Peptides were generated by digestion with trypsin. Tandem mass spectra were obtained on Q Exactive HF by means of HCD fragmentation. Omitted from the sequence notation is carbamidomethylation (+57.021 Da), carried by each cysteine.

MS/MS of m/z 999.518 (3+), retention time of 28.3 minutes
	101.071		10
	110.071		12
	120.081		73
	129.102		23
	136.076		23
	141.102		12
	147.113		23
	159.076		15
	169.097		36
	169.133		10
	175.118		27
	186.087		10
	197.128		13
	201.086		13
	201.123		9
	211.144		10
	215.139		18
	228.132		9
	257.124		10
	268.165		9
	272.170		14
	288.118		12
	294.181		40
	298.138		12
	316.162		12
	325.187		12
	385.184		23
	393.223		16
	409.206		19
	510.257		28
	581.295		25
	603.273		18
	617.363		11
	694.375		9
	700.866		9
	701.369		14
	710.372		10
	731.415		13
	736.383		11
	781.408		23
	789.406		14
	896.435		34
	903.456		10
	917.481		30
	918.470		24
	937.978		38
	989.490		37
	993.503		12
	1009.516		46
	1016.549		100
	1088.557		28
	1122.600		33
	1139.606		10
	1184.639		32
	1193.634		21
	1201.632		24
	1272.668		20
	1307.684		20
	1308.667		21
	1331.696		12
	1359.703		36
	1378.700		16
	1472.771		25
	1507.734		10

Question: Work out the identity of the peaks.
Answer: y1 147.113 | y2 294.181 | y3 409.206 | y4 510.257 | y5 581.295 | y6 694.375 | y7 781.408 | y8 896.435 | y9 1009.516 | y10 1122.600 | y11 1193.634 | y12 1307.684 | y13 1378.700 | b4 393.223 | b7 731.415 | b9 917.481 | b10 1016.549 | b12 1184.639 | b13 1331.696 | b19^2 937.978 | y1-H2O 129.102 | b14-H2O^2 700.866 | b14-NH3^2 701.369 | b15-H2O^2 736.383 | p-H2O^3 993.503 | int PA-CO 141.102 | int SA 159.076 | int PA 169.097 | int VP-CO 169.133 | int AN 186.087 | int VP 197.128 | int AE 201.086 | int SL 201.123 | int ANA 257.124 | int VPA 268.165 | int SAE 288.118 | int PAF 316.162 | int PAFSAE 603.273 | Q immonium 101.071 | H immonium 110.071 | F immonium 120.081

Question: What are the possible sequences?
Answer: LAAHPQIGEVPAFSAEANALLDSLATDFK (confident)

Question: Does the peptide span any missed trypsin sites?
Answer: Zero.

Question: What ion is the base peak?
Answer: m/z 1016.549 is labelled b10, which refers to the first 10 residues (LAAHPQIGEV), charge 1+.